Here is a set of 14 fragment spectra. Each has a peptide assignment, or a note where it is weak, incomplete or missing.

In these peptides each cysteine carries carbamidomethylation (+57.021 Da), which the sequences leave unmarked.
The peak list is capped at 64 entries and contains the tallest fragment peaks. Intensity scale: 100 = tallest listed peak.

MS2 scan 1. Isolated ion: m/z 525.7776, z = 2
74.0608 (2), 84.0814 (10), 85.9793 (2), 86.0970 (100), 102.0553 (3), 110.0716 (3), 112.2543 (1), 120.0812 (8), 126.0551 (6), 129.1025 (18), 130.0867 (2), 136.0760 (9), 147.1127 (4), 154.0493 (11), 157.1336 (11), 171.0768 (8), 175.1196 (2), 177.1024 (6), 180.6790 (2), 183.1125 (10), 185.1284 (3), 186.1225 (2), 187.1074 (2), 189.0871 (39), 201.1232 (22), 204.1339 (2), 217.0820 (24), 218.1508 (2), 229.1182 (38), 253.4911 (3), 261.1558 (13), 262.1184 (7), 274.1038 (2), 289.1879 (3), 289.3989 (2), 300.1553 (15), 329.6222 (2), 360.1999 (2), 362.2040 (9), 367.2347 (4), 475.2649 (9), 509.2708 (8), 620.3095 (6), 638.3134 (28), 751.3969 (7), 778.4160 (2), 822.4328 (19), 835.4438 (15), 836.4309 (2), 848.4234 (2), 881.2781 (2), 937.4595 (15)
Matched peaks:
74.0608 immonium T
84.0814 immonium K-NH3
86.0970 immonium L/I
102.0553 immonium E
120.0812 immonium F
129.1025 y1-H2O
130.0867 y1-NH3
147.1127 y1
157.1336 internal-AI-CO
185.1284 internal-AI
186.1225 y2-H2O
187.1074 y2-NH3
201.1232 a2
204.1339 y2
229.1182 b2
261.1558 y3
300.1553 b3
362.2040 y4
509.2708 y5
638.3134 y6
751.3969 y7
822.4328 y8
937.4595 y9
Plausible peptides:
* IDAIEFTGGK: 0.99
Calculated monoisotopic mass: 1049.5393 Da
Peptide ends: one end was not made by the enzyme

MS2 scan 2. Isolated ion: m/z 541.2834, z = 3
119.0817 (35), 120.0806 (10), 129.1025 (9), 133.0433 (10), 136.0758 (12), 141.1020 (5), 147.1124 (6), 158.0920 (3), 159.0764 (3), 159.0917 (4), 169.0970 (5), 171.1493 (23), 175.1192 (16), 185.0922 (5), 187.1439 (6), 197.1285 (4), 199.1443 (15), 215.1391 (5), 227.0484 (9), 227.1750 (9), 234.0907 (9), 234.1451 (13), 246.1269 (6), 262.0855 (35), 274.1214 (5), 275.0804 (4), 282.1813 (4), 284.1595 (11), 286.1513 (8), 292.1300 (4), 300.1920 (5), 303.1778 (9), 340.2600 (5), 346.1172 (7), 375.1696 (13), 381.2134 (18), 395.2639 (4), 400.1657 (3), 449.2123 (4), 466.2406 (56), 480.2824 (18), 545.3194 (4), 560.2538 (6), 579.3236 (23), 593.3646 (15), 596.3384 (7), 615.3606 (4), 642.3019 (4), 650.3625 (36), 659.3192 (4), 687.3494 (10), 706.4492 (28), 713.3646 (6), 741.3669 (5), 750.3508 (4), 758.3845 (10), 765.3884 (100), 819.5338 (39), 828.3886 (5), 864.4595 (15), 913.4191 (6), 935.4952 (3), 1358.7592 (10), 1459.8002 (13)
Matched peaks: no ion series assigned
Plausible peptides: no peptide assigned

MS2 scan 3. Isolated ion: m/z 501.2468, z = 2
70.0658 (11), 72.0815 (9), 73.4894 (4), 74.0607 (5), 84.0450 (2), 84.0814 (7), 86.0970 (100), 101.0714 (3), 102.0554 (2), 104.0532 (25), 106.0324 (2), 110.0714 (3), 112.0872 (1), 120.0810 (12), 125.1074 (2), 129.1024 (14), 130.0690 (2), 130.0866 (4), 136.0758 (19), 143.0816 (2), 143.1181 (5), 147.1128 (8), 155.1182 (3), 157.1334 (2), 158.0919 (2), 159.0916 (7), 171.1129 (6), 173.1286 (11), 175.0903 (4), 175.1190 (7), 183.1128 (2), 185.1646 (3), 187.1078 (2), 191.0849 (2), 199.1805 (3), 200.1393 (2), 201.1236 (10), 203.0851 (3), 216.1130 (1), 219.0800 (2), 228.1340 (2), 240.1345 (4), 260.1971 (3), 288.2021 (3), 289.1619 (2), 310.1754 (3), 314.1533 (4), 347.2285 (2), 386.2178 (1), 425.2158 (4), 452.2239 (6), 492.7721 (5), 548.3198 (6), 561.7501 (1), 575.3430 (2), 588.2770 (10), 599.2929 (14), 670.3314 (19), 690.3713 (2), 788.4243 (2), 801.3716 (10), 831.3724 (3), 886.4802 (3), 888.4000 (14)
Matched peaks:
86.0970 immonium L/I
112.0872 immonium R-NH3
136.0758 immonium Y
143.1181 a2
158.0919 y1-NH3
159.0916 immonium W
171.1129 b2
175.1190 y1
200.1393 a3
228.1340 b3
425.2158 y3
588.2770 y4
831.3724 y6
888.4000 y7
Plausible peptides:
* LGGWYSYR: 0.80
* other: 0.20

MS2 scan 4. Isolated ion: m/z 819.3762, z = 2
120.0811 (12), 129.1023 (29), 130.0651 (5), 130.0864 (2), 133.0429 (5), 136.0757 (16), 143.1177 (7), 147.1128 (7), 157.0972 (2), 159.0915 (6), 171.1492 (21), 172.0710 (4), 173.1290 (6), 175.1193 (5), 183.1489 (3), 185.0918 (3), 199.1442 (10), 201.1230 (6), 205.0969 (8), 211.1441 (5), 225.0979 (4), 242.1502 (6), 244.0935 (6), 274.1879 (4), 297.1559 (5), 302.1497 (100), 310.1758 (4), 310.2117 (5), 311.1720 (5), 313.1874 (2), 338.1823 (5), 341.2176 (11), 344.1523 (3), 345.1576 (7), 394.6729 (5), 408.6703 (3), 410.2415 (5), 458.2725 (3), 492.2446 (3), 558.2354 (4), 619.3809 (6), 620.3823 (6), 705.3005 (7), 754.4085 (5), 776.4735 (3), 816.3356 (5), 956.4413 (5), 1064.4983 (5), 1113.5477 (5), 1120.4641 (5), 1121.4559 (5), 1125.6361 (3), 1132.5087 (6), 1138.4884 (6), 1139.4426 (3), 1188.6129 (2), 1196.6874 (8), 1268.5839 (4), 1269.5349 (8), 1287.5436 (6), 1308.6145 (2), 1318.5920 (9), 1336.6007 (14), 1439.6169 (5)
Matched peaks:
159.0915 immonium W
171.1492 a2
199.1442 b2
205.0969 y1
302.1497 y2
313.1874 b3
1132.5087 b11-H2O
1308.6145 a12
1318.5920 b12-H2O
1336.6007 b12
1439.6169 y12
Plausible peptides:
* VVNGDNAQQHSWPW: 0.60
* other: 0.40

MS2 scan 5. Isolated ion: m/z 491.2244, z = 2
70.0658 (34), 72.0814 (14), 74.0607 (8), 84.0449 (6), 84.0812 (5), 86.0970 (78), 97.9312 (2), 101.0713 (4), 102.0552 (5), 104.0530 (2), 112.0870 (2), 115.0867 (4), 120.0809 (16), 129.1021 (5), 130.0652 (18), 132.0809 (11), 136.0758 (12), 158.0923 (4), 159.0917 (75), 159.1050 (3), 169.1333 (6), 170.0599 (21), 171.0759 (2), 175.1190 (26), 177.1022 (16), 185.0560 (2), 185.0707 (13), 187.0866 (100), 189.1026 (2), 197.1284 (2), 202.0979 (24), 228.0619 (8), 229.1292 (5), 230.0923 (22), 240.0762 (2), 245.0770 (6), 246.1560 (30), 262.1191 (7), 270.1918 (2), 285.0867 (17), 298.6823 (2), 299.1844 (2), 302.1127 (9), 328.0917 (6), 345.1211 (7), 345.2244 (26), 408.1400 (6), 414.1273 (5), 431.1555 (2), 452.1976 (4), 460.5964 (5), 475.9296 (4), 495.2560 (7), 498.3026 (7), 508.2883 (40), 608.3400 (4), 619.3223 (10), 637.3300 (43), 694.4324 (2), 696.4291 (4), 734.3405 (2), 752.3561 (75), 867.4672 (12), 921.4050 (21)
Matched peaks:
72.0814 immonium V
84.0449 immonium E-H2O
102.0552 immonium E
112.0870 immonium R-NH3
136.0758 immonium Y
158.0923 y1-NH3
159.0917 immonium W
175.1190 y1
202.0979 a1
229.1292 y2-NH3
230.0923 b1
245.0770 internal-DE
246.1560 y2
345.1211 b2
345.2244 y3
408.1400 internal-DEY
508.2883 y4
619.3223 y5-H2O
637.3300 y5
734.3405 y6-H2O
752.3561 y6
Plausible peptides:
* [+43.0058]-WDEYVAR: 0.85
* other: 0.15
Calculated monoisotopic mass: 980.4352 Da

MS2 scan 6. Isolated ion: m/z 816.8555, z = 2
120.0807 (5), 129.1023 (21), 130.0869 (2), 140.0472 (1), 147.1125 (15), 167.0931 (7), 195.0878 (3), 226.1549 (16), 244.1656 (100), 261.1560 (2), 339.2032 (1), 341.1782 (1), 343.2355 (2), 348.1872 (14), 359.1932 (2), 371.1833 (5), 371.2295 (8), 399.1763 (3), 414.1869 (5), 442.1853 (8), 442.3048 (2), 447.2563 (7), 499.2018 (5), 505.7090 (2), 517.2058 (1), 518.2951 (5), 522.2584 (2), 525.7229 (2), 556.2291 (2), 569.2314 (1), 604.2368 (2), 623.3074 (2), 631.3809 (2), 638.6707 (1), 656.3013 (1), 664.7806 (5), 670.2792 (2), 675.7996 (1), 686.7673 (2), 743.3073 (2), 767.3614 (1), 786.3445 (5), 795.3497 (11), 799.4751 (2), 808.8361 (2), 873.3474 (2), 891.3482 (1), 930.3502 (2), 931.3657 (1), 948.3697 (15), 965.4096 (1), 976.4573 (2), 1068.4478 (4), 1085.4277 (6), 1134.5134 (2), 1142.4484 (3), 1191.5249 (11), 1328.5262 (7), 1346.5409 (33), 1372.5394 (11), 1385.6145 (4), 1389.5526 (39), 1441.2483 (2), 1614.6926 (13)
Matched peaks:
120.0807 immonium F
129.1023 y1-H2O
130.0869 y1-NH3
147.1125 y1
167.0931 internal-GH-CO
195.0878 internal-GH
226.1549 y2-H2O
244.1656 y2
341.1782 y3-H2O
359.1932 y3
399.1763 internal-FGHG
414.1869 a4
442.1853 b4
499.2018 b5
505.7090 b10^2
517.2058 internal-HTYD
522.2584 y4
556.2291 b6
623.3074 y5
873.3474 b9
1134.5134 y10
1191.5249 y11
1385.6145 y13
1389.5526 b13
Plausible peptides:
* [+43.0058]-GFGHGGTESHTYDPK: 0.90
Calculated monoisotopic mass: 1631.6964 Da

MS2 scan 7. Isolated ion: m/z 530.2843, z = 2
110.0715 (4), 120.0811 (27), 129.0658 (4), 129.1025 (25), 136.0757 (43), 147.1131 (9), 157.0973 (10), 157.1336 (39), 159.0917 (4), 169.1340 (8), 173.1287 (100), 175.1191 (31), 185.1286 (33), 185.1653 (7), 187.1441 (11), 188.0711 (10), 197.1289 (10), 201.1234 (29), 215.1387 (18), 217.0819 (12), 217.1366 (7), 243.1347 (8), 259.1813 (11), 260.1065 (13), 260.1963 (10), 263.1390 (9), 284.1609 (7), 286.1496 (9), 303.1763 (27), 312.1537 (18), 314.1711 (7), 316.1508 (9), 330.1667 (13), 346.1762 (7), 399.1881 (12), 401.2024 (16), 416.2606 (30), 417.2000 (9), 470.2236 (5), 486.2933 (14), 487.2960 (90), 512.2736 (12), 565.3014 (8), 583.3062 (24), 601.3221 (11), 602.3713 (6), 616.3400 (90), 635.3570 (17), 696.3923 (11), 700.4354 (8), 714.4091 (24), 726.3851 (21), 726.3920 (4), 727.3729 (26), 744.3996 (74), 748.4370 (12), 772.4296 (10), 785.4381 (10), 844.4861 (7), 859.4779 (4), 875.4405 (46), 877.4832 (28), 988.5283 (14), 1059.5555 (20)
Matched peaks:
157.1336 a2
175.1191 y1
185.1286 b2
260.1065 internal-MQ
286.1496 y2-NH3
303.1763 y2
314.1711 internal-EAI
416.2606 y3
487.2960 y4
616.3400 y5
726.3920 y6-H2O
727.3729 y6-NH3
744.3996 y6
875.4405 y7
988.5283 y8
1059.5555 p
Plausible peptides:
* ALMQEAIQR: 0.99
Calculated monoisotopic mass: 1058.5543 Da
Peptide ends: one end was not made by the enzyme

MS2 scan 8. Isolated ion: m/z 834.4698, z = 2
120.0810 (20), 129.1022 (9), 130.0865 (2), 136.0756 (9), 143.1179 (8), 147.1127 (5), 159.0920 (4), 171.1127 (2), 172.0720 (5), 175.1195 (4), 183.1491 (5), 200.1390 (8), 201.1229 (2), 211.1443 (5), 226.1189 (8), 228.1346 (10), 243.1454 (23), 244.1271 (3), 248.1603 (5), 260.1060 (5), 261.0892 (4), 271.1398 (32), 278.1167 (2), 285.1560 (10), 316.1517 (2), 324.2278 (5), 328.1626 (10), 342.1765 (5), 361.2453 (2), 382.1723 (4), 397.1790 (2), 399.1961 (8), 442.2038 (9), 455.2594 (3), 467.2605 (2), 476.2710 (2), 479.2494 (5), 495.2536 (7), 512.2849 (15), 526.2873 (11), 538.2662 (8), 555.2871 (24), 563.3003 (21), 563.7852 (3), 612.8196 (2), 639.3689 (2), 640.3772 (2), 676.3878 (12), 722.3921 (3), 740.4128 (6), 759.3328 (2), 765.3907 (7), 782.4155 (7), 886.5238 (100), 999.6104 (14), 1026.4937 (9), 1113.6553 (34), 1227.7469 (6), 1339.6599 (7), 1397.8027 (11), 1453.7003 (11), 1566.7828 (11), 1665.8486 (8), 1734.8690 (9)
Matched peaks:
129.1022 y1-H2O
130.0865 y1-NH3
143.1179 internal-GI-CO
147.1127 y1
171.1127 internal-GI
172.0720 internal-GN
183.1491 internal-IP-CO
200.1390 internal-NI-CO
201.1229 internal-LS
211.1443 internal-IP
228.1346 internal-NI
243.1454 a3
248.1603 y2
271.1398 b3
285.1560 internal-IGN
316.1517 internal-LSD
324.2278 internal-IPI
328.1626 b4
342.1765 internal-NIN
361.2453 y3
399.1961 internal-GNIN
442.2038 b5
455.2594 internal-NINI
476.2710 y4
526.2873 internal-PILSD
538.2662 b6-NH3
555.2871 b6
563.3003 y5
639.3689 internal-PILSDL
676.3878 y6
765.3907 b8-NH3
782.4155 b8
886.5238 y8
999.6104 y9
1113.6553 y10
1397.8027 y13
Plausible peptides:
* [+43.0058]-GGIGNINIPILSDLTK: 0.85
* other: 0.15
Calculated monoisotopic mass: 1666.9254 Da

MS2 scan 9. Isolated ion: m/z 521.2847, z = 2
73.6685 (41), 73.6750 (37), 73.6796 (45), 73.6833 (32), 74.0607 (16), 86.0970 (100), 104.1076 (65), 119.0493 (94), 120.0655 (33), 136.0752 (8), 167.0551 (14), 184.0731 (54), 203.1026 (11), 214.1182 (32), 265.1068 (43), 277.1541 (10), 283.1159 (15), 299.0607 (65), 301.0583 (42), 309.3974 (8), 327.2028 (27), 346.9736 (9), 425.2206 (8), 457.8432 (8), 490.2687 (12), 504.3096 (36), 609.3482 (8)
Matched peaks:
74.0607 immonium T
86.0970 immonium L/I
120.0655 y1
136.0752 immonium Y
203.1026 y2-H2O
214.1182 b2
327.2028 b3
490.2687 b4
Plausible peptides:
* [+43.0058]-GLLYLFATT: 0.80
* other: 0.20

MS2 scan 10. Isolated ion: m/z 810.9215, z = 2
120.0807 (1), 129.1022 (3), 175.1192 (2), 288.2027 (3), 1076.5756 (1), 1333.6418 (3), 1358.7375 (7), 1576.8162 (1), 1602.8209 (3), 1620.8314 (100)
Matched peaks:
120.0807 immonium F
175.1192 y1
288.2027 y2
1333.6418 b13
1358.7375 y13
1620.8314 p
Plausible peptides:
* FDRDGTGTVLAAELR: 0.60
* other: 0.40

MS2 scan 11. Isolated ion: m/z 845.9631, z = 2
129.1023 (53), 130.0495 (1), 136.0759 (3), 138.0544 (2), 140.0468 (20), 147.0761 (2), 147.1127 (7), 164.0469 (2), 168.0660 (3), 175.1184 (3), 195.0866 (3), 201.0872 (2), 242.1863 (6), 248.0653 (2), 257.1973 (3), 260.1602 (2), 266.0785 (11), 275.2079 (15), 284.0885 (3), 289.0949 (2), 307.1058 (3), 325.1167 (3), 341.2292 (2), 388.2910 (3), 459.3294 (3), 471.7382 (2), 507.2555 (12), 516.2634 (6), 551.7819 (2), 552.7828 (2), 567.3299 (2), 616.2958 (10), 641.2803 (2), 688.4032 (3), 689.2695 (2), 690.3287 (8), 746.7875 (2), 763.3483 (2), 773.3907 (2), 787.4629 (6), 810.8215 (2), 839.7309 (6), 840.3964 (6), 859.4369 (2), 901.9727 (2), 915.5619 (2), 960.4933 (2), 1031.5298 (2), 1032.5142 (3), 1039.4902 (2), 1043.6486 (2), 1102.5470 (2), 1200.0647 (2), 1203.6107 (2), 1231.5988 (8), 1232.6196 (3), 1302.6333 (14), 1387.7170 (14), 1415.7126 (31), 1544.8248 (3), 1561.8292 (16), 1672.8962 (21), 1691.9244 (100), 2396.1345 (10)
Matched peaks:
129.1023 y1-H2O
136.0759 immonium Y
147.1127 y1
257.1973 y2-H2O
275.2079 y2
341.2292 b3
388.2910 y3
459.3294 y4
471.7382 b8-H2O^2
507.2555 b9-H2O^2
516.2634 b9^2
551.7819 b10^2
567.3299 b5
616.2958 b11^2
859.4369 b7
960.4933 b8
1031.5298 b9
1102.5470 b10
1231.5988 b11
1302.6333 b12
1387.7170 a13
1415.7126 b13
Plausible peptides:
* RLAPEYETAAEALKK with an M+1 precursor: 0.99
Calculated monoisotopic mass: 1688.9097 Da

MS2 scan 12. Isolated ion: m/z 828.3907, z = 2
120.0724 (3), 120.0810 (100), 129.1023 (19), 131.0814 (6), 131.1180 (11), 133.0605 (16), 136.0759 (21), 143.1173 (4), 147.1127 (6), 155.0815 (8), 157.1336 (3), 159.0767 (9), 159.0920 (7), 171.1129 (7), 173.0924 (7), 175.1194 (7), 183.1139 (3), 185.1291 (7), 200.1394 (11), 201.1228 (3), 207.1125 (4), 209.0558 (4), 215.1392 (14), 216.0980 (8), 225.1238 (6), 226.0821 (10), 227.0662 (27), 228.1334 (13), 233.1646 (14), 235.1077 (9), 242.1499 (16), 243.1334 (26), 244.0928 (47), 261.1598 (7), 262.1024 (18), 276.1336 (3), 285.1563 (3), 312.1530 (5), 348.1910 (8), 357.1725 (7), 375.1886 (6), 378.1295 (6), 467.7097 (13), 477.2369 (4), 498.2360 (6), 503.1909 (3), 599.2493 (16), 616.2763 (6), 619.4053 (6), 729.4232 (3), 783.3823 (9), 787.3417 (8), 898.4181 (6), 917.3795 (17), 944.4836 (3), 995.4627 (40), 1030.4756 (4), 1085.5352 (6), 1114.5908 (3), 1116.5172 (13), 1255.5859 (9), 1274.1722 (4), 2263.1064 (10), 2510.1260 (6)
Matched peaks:
120.0810 immonium F
133.0605 y1
244.0928 y2-H2O
262.1024 y2
285.1563 internal-NIG
348.1910 internal-FLS
357.1725 y3-H2O
375.1886 y3
477.2369 internal-SFIE
503.1909 b4
599.2493 b5-NH3
616.2763 b5
787.3417 b7
917.3795 b8-NH3
1030.4756 b9-NH3
1116.5172 b10-H2O
Plausible peptides:
* QMENIGNFLSFIEN: 0.90
Calculated monoisotopic mass: 1654.7661 Da
Peptide ends: one end was not made by the enzyme

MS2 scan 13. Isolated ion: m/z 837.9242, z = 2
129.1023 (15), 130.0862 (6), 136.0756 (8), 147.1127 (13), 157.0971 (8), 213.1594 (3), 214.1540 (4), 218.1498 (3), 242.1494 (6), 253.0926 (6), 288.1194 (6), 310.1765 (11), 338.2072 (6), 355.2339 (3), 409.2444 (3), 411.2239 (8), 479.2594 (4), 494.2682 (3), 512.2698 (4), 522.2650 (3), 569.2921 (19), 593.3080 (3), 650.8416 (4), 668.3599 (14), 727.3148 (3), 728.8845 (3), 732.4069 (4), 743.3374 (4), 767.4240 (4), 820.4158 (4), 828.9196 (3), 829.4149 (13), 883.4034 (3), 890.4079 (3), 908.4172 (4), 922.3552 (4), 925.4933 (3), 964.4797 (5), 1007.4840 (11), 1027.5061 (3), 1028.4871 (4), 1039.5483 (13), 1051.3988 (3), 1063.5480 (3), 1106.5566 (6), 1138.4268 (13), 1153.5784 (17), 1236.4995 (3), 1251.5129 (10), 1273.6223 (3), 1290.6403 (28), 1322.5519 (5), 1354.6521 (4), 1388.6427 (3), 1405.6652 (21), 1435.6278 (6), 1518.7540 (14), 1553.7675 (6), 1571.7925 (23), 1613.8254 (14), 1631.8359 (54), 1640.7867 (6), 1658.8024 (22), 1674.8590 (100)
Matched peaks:
129.1023 a1
130.0862 y1-NH3
136.0756 immonium Y
147.1127 y1
157.0971 b1
253.0926 internal-DH
310.1765 y2
411.2239 y3
494.2682 a4
512.2698 y4
522.2650 b4
569.2921 y5
668.3599 y6
767.4240 y7
828.9196 p-H2O^2
829.4149 p-NH3^2
890.4079 b8-H2O
908.4172 b8
925.4933 y9
1007.4840 b9
1039.5483 y10
1106.5566 b10
1153.5784 y11
1273.6223 y12-NH3
1290.6403 y12
1388.6427 y13-NH3
1405.6652 y13
1518.7540 y14
Plausible peptides:
* [+43.0058]-LLDHNNSAVVGTTYK: 0.85
* other: 0.15
Calculated monoisotopic mass: 1673.8373 Da

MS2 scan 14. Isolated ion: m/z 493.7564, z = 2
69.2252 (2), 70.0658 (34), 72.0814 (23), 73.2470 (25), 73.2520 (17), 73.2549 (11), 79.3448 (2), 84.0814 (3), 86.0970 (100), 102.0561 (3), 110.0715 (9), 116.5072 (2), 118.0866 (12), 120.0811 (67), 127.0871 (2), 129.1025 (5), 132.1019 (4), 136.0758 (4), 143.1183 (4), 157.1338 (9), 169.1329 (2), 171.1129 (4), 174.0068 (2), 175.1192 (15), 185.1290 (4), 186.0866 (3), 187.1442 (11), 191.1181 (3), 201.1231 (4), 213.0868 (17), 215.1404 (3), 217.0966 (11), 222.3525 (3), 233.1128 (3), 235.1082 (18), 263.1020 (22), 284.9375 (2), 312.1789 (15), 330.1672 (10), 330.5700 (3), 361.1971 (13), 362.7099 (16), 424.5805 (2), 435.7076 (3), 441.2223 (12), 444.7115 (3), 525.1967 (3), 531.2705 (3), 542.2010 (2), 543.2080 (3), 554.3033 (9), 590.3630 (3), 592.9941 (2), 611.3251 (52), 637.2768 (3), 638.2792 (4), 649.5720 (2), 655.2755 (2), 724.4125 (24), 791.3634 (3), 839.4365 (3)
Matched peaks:
86.0970 immonium L/I
102.0561 immonium E
110.0715 immonium H
120.0811 immonium F
143.1183 internal-LG-CO
171.1129 internal-LG
175.1192 y1
235.1082 a2
263.1020 b2
312.1789 y2
362.7099 y6^2
441.2223 y3
554.3033 y4
611.3251 y5
724.4125 y6
839.4365 y7
Plausible peptides:
* FDLGLEHR: 0.99
Calculated monoisotopic mass: 985.4981 Da
Peptide ends: one end was not made by the enzyme

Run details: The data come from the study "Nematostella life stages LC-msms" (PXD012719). This one is from Nematostella vectensis. Digestion: trypsin. Data were collected on Q Exactive. Fragment m/z values are singly charged equivalents where a charge could be assigned, and as recorded otherwise.